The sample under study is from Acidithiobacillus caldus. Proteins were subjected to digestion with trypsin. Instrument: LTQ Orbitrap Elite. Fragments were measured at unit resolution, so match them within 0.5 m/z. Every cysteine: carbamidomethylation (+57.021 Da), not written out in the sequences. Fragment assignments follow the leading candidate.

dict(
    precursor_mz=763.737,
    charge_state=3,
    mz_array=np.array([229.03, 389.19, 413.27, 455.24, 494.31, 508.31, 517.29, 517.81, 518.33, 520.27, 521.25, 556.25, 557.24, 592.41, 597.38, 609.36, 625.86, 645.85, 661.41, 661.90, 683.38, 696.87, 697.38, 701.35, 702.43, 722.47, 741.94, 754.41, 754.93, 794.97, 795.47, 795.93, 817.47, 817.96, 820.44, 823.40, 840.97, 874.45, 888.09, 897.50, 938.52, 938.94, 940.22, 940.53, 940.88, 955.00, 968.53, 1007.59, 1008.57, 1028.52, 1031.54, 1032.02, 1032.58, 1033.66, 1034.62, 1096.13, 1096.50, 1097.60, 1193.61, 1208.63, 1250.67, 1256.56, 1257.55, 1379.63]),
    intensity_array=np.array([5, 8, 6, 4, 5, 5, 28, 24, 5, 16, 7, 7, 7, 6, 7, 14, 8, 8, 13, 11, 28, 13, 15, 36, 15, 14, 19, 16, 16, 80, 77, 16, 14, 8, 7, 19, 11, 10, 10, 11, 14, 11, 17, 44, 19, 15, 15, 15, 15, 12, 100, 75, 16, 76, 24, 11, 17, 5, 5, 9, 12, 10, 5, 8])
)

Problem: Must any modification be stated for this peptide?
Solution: No.

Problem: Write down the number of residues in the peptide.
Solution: Length: 21 residues.

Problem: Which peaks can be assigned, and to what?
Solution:
- 494.31: y_4
- 609.36: y_5
- 722.47: y_6
- 823.40: y_7
- 1033.66: y_9
- 517.29: y_9++
- 1193.61: y_10
- 597.38: y_10++
- 1250.67: y_11
- 625.86: y_11++
- 661.41: y_12++
- 696.87: y_13++
- 794.97: y_15++
- 888.09: y_16++
- 1031.54: y_19++
- 701.35: b_6
- 897.50: b_8
- 968.53: b_9
- 520.27: b_10++
- 1096.50: b_11
- 1256.56: b_12
- 840.97: b_16++
- 955.00: b_18++
- 1028.52: b_19++
- 592.41: y_5-NH3
- 683.38: b_6-H2O
- 940.53: a_9
- 702.43: b_6 13C
- 1034.62: y_9 13C
- 1097.60: b_11 13C
- 1257.55: b_12 13C

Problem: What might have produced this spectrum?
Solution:
  LINSSWPVAAGCPLTLDIFSK (prob. 99%)

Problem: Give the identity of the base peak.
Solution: m/z 1031.54, ion y_19++, the last 19 residues (NSSWPVAAGCPLTLDIFSK), charge 2+.